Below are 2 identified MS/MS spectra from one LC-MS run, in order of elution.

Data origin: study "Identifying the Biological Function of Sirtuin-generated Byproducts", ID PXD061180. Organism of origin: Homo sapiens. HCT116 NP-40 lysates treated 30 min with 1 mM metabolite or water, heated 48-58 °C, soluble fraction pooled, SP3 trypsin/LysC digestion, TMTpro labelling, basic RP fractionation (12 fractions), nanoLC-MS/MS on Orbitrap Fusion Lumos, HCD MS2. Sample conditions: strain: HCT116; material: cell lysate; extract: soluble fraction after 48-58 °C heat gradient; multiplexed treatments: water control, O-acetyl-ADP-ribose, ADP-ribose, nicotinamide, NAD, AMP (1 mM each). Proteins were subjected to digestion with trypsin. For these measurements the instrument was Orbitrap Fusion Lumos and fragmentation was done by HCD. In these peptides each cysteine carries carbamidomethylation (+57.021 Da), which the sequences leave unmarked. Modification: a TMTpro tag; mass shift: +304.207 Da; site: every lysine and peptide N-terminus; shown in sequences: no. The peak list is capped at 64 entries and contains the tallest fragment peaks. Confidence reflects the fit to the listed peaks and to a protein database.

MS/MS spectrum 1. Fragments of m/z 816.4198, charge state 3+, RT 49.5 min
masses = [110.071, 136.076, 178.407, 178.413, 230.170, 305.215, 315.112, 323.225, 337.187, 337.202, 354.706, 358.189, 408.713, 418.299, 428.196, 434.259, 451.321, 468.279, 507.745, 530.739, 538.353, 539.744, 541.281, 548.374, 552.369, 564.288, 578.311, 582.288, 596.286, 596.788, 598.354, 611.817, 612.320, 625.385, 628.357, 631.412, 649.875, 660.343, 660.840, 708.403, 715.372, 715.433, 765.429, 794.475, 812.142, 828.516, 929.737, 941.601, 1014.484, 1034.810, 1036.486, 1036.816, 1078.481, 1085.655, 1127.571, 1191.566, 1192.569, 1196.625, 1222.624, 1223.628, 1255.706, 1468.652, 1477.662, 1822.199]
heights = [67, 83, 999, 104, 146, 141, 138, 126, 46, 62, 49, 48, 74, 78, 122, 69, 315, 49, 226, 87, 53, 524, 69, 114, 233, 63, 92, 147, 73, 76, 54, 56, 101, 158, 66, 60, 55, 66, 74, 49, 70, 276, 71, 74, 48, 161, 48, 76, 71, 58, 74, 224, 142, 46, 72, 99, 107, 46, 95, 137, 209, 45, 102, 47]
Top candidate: TGDHTM(ox)DIPGCLLYTK isolated at M+1 (prob. 0.90)
Calculated mass: 2445.2529 Da; Source protein: Queuine tRNA-ribosyltransferase accessory subunit 2 (QTRT2, Q9H974); Residues: 23-38; Precursor neutral mass: 2446.238 Da (M+1 peak)
What each peak is: {"y(1)": 451.321, "y(2)": 552.369, "y(3)": 715.433, "y(4)": 828.516, "y(5)": 941.601, "y(8)": 1255.706, "y(8)^2": 628.357, "b(3)": 578.311, "b(4)": 715.372, "b(4)^2": 358.189, "b(5)^2": 408.713, "b(7)": 1078.481, "b(7)^2": 539.744, "b(8)": 1191.566, "b(8)^2": 596.286, "b(7)-64": 1014.484, "b(7)-18^2": 530.739, "b(8)-64": 1127.571, "precursor^2": 1223.628, "int PGC": 315.112, "int IPGC": 428.196, "int PGCLL": 541.281, "H immonium": 110.071, "Y immonium": 136.076, "intact tag": 305.215, "b(8)^2 M+1": 596.788, "b(8) M+1": 1192.569}

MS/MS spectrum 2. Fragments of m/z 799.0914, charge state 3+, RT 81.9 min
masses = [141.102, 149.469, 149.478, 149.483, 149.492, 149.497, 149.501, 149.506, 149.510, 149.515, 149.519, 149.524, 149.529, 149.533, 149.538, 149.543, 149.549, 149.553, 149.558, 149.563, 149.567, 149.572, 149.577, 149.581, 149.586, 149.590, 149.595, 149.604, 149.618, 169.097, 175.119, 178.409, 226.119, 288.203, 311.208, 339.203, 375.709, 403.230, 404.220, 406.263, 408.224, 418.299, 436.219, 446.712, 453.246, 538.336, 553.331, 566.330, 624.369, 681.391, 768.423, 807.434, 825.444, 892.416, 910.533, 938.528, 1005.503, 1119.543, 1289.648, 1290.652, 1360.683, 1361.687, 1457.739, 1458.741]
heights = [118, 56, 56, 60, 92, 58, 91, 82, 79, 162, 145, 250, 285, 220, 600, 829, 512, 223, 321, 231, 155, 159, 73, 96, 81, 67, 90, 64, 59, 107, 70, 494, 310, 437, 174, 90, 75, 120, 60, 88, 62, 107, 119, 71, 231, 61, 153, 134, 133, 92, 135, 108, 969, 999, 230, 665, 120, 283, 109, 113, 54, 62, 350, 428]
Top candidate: TFAGSGIPAGINIPNYDDLR (prob. 0.99)
Calculated mass: 2394.2504 Da; Source protein: Dipeptidyl peptidase 3 (DPP3, Q9NY33); Residues: 380-399; Precursor neutral mass: 2394.252 Da
What each peak is: {"y(1)": 175.119, "y(2)": 288.203, "y(3)": 403.230, "y(7)": 892.416, "y(7)^2": 446.712, "y(8)": 1005.503, "y(9)": 1119.543, "y(11)": 1289.648, "y(12)": 1360.683, "y(13)": 1457.739, "b(1)": 406.263, "b(2)": 553.331, "b(3)": 624.369, "b(4)": 681.391, "b(5)": 768.423, "b(6)": 825.444, "b(7)": 938.528, "b(6)-18": 807.434, "a(7)": 910.533, "int PAG": 226.119, "int GIPA": 339.203, "int PAGIN": 453.246, "int PAGINI": 566.330, "y(11) M+1": 1290.652, "y(12) M+1": 1361.687, "y(13) M+1": 1458.741}